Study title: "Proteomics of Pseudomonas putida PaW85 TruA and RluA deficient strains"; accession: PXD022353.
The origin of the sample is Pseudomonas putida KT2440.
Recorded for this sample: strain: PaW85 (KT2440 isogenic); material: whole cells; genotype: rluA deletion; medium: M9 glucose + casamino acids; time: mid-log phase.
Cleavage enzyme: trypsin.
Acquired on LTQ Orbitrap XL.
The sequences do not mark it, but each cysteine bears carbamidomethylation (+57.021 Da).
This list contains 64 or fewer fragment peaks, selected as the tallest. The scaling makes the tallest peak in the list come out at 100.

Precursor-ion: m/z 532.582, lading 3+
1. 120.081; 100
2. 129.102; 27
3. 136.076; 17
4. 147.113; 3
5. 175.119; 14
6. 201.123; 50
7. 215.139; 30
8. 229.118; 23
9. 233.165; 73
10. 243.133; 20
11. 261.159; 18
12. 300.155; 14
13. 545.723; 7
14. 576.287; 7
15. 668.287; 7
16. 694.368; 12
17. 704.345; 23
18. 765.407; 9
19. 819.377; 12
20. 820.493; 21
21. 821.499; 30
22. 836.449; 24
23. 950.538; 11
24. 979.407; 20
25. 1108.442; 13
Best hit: FLAGVECDGATYHR (99%)
Mods: only the fixed ones | Formula: C69H102N20O22S | Theoretical neutral mass: 1594.7198 Da | Explained intensity: 66% | Bond coverage: 7 of 13 | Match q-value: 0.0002 | Order not shown by the fragments: F1-L2, A3-V5, G9-A10, T11-H13
Matched peaks: 175.119 y_1 +R | 576.287 y_4 +TYH | 704.345 y_6 +GA | 819.377 y_7 +D | 979.407 y_8 +C | 1108.442 y_9 +E | 668.287 y_12 2+ +AGV | 261.159 b_2 +FL | 545.723 y_9-H2O 2+ | 233.165 a_2 | 201.123 int VE-CO | 229.118 int VE | 120.081 imm F | 136.076 imm Y